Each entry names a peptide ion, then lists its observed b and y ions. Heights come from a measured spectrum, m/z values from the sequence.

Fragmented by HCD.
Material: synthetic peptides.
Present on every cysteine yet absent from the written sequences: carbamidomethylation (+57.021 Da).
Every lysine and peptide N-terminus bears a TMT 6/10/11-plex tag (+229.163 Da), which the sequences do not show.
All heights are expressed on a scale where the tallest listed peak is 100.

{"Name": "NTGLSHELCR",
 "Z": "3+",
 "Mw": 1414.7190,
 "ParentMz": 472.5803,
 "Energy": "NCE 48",
 "ms2": [[175.119, 56, "y1"], [335.150, 19, "y2"], [344.213, 56, "b1"], [357.671, 7, "y5^2"], [445.261, 59, "b2"], [448.234, 48, "y3"], [502.282, 100, "b3"], [577.276, 42, "y4"], [615.366, 26, "b4"], [702.398, 16, "b5"], [714.335, 10, "y5"], [801.367, 9, "y6"]]}

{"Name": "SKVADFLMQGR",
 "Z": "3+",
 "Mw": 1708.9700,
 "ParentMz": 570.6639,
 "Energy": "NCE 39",
 "ms2": [[175.119, 22, "y1"], [232.140, 5, "y2"], [317.202, 7, "b1"], [337.734, 12, "b2^2"], [360.199, 5, "y3"], [387.268, 11, "b3^2"], [422.786, 11, "b4^2"], [480.300, 100, "b5^2"], [491.239, 10, "y4"], [553.834, 49, "b6^2"], [604.324, 7, "y5"], [610.376, 38, "b7^2"], [675.896, 7, "b8^2"], [697.395, 3, "y10^2"], [739.926, 3, "b9^2"], [751.392, 39, "y6"], [768.436, 10, "b10^2"], [866.419, 7, "y7"], [937.456, 8, "y8"], [1036.524, 5, "y9"]]}

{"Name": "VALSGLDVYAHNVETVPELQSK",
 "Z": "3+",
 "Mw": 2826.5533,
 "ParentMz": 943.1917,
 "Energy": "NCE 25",
 "ms2": [[376.276, 14, "y1"], [657.413, 14, "b5"], [678.380, 14, "b11^2"], [735.401, 36, "b12^2"], [784.935, 43, "b13^2"], [805.441, 14, "y12^2"], [849.457, 36, "b14^2"], [885.524, 14, "b7"], [899.980, 21, "b15^2"], [922.491, 14, "y14^2"], [930.546, 100, "y6"], [949.515, 43, "b16^2"], [1029.614, 7, "y7"], [1130.662, 14, "y8"], [1218.693, 7, "b10"], [1259.704, 21, "y9"], [1358.773, 7, "y10"], [1472.816, 7, "y11"]]}

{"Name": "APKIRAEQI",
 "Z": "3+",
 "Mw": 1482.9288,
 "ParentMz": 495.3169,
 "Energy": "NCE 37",
 "ms2": [[132.102, 20, "y1"], [260.160, 7, "y2"], [301.207, 65, "b1"], [378.263, 81, "b3^2"], [434.805, 51, "b4^2"], [512.855, 4, "b5^2"], [543.845, 3, "y7^2"], [592.372, 100, "y8^2"], [612.895, 31, "b7^2"], [616.341, 4, "y5"], [676.924, 11, "b8^2"], [729.425, 4, "y6"], [1183.736, 2, "y8"]]}

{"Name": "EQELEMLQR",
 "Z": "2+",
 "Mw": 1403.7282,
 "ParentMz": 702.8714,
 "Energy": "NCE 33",
 "ms2": [[175.119, 58, "y1"], [303.178, 7, "y2"], [359.213, 35, "b1"], [416.262, 4, "y3"], [487.271, 16, "b2"], [547.302, 39, "y4"], [616.314, 42, "b3"], [676.345, 11, "y5"], [729.398, 30, "b4"], [789.429, 28, "y6"], [858.441, 100, "b5"], [918.471, 14, "y7"], [989.481, 67, "b6"], [1046.530, 40, "y8"], [1102.565, 37, "b7"], [1230.624, 23, "b8"]]}

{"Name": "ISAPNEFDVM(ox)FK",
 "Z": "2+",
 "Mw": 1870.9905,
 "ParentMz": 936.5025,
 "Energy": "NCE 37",
 "ms2": [[343.254, 75, "b1"], [376.276, 47, "y1"], [430.286, 100, "b2"], [501.323, 92, "b3"], [523.344, 45, "y2"], [598.376, 3, "b4"], [670.380, 10, "y3"], [712.419, 14, "b5"], [769.448, 9, "y4"], [841.462, 26, "b6"], [884.475, 5, "y5"], [988.530, 10, "b7"], [1031.543, 5, "y6"], [1103.557, 64, "b8"], [1160.586, 2, "y7"], [1202.625, 19, "b9"], [1274.629, 1, "y8"], [1349.661, 2, "b10"], [1371.682, 9, "y9"], [1496.729, 1, "b11"], [1529.751, 3, "y11"]]}

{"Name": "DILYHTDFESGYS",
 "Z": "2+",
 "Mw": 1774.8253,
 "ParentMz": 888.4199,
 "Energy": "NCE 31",
 "ms2": [[269.113, 5, "y2"], [345.197, 14, "b1"], [413.167, 3, "y4"], [458.281, 19, "b2"], [486.771, 19, "b6^2"], [544.285, 100, "b7^2"], [571.365, 40, "b3"], [617.819, 43, "b8^2"], [682.340, 73, "b9^2"], [725.856, 27, "b10^2"], [734.429, 71, "b4"], [754.367, 45, "b11^2"], [871.488, 34, "b5"], [972.535, 8, "b6"], [1042.411, 5, "y9"], [1087.562, 9, "b7"]]}